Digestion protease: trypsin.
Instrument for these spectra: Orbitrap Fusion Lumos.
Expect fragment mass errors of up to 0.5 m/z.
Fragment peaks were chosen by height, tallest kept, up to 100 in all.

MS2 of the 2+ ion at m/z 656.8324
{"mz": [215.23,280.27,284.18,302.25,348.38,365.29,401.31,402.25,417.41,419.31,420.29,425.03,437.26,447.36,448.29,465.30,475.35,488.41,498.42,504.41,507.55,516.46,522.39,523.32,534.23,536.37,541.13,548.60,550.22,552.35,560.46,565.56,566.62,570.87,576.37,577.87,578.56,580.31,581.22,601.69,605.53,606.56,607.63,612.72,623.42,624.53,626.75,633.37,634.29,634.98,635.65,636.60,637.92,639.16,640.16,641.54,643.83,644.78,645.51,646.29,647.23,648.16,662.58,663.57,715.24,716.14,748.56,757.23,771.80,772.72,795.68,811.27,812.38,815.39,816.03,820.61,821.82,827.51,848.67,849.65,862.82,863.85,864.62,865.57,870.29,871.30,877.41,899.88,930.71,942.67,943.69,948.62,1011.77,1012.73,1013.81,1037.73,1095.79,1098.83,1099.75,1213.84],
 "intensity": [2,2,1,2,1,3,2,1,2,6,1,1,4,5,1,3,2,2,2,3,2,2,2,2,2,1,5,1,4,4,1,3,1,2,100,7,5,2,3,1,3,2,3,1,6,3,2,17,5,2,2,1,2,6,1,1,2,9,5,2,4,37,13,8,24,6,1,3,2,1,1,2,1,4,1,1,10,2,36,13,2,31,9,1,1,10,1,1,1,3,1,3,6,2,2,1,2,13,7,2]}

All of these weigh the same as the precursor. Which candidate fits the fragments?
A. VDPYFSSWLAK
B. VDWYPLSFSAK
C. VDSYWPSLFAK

C, i.e. VDSYWPSLFAK.

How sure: 99%
Peak identities: 365.29 = y_3; 437.26 = a_4; 447.36 = b_4-H2O; 448.29 = b_4-H2O isotope; 465.30 = b_4; 565.56 = y_5; 607.63 = y_10++; 623.42 = a_5; 633.37 = b_5-H2O; 634.29 = b_5-H2O isotope; 645.51 = y_6-NH3; 648.16 = precursor-H2O++; 662.58 = y_6; 848.67 = y_7; 849.65 = y_7 isotope; 948.62 = b_8; 1011.77 = y_8; 1012.73 = y_8 isotope; 1098.83 = y_9; 1099.75 = y_9 isotope